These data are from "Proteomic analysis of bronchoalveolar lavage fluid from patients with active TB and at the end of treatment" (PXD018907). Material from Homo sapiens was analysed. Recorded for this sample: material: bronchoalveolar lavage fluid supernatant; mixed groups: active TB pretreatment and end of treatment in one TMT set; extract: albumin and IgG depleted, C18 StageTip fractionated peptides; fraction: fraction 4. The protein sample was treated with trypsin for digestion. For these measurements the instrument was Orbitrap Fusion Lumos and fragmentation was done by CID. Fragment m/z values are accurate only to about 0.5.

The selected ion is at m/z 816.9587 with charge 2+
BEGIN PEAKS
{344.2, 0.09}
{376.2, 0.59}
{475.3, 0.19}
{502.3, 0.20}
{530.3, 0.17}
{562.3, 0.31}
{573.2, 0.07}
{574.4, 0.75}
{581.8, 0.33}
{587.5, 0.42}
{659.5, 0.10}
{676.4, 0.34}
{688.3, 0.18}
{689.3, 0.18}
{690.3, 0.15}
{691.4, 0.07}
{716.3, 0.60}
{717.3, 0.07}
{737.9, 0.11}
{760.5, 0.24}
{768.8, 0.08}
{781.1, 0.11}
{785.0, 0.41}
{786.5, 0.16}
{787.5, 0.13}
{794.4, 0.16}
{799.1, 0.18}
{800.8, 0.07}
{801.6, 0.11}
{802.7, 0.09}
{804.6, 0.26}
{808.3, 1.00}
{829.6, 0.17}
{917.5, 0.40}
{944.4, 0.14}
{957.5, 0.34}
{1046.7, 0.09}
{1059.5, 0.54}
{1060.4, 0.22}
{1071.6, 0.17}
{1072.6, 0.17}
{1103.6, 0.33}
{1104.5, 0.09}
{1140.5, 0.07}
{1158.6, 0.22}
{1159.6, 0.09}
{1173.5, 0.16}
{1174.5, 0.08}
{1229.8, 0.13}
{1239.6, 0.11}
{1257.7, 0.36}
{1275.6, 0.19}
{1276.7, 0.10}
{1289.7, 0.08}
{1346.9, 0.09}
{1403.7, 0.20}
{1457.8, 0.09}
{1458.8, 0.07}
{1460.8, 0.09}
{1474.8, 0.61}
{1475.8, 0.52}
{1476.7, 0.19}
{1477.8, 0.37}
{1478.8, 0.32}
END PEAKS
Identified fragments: 376.2 (y1+), 475.3 (y2+), 562.3 (y3+), 676.4 (y4+), 804.6 (y5+), 917.5 (y6+), 1046.7 (y7+), 1103.6 (y8+), 1289.7 (y9+), 344.2 (b2+), 530.3 (b3+), 587.5 (b4+), 716.3 (b5+), 829.6 (b6+), 957.5 (b7+), 1071.6 (b8+), 1158.6 (b9+), 1257.7 (b10+), 786.5 (y5-H2O+), 1140.5 (b9-H2O+), 1239.6 (b10-H2O+), 502.3 (a3+), 808.3 (p-H2O++), 717.3 (b5+ 13C), 1104.5 (y8+ 13C), 1159.6 (b9+ 13C)
Sequences that fit:
1. (tmt)-GGWGELQNSVK(tmt) (very high)
Formula: C67[13C]8H119N17[15N]2O21
Monoisotopic mass: 1631.9037 Da
Matched intensity: 47%
Bonds covered: 9 of 10
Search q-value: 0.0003
Precursor neutral mass: 1631.903 Da
Stretches of unproven order: G1-G2